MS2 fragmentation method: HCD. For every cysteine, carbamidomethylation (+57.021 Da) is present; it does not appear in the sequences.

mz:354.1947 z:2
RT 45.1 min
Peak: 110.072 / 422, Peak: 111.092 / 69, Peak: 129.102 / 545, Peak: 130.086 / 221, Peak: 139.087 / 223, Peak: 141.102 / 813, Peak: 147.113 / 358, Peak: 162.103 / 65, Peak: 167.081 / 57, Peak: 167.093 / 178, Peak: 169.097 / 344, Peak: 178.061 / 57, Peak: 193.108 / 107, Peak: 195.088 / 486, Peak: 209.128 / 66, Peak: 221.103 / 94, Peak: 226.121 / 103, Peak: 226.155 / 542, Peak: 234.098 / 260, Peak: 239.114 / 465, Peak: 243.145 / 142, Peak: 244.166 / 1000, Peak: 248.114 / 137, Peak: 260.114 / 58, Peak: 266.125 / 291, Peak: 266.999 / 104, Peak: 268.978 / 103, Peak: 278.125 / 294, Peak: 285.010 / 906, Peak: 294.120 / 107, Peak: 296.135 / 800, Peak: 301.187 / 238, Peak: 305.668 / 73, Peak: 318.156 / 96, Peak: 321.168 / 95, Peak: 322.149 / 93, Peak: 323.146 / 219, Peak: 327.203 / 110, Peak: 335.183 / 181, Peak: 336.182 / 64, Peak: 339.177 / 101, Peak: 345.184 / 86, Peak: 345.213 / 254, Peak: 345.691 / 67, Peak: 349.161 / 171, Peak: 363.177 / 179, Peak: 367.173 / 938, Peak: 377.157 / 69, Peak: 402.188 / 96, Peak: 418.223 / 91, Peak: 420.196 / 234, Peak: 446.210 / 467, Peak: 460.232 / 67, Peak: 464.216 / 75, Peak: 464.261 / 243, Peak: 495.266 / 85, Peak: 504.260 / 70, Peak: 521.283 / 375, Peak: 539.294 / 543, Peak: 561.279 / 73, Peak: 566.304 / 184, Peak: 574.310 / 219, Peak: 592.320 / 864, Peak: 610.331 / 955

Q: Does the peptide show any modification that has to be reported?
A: None.

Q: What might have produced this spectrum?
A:
  PAGHTPK, probability 99%

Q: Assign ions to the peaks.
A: y(1)+ +K (147.113), y(2)+ +P (244.166), y(3)+ +T (345.213), y(5)+ +GH (539.294), y(6)+ +A (610.331), y(6)++ (305.668), b(2)+ +PA (169.097), b(3)+ +G (226.121), b(4)+ +H (363.177), b(6)+ +TP (561.279), y(1)-H2O+ (129.102), y(1)-NH3+ (130.086), y(2)-H2O+ (226.155), y(3)-H2O+ (327.203), y(4)-H2O+ (464.261), y(5)-H2O+ (521.283), y(6)-H2O+ (592.320), a(2)+ (141.102), a(4)+ (335.183), GH-CO internal (167.093), GH internal (195.088), HT-H2O internal (221.103), HT internal (239.114), AGH internal (266.125), GHT-H2O internal (278.125), GHT internal (296.135), AGHT internal (367.173), imm H (110.072)

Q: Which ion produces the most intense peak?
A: The peak at m/z 244.166 is assigned to y(2)+, which represents the last 2 residues (PK), charge 1+.